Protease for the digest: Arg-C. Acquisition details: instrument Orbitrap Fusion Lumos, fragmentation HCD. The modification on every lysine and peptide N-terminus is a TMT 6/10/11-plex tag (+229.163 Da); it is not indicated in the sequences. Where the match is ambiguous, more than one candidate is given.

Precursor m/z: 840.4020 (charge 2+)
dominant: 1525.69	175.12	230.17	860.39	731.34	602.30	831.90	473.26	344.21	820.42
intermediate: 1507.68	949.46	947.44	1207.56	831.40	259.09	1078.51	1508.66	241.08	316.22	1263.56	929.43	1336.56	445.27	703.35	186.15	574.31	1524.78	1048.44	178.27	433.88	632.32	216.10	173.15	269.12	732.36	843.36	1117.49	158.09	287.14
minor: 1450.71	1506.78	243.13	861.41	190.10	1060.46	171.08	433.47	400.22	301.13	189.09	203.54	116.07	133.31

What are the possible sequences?
NEEEESTSQIER (firm)

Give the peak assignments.
158.09 [y1-NH3] | 171.08 [int ST-H2O] | 175.12 [y1] | 189.09 [int ST] | 216.10 [int SQ] | 230.17 [whole tag] | 241.08 [int EE-H2O] | 259.09 [int EE] | 287.14 [y2-NH3] | 316.22 [a1] | 344.21 [b1] | 400.22 [y3-NH3] | 445.27 [a2] | 473.26 [b2] | 574.31 [a3] | 602.30 [b3] | 703.35 [a4] | 731.34 [b4] | 820.42 [y7] | 831.40 [precursor-H2O^2] | 831.90 [precursor-NH3^2] | 843.36 [b5-NH3] | 860.39 [b5] | 949.46 [y8] | 1078.51 [y9] | 1117.49 [b8-H2O] | 1207.56 [y10] | 1263.56 [b9]

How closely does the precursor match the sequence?
Calc. m/z 840.3997, error +2.7 ppm.

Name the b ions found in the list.
b1, b2, b3, b4, b5 and b9.

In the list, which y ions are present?
y1, y7, y8, y9 and y10.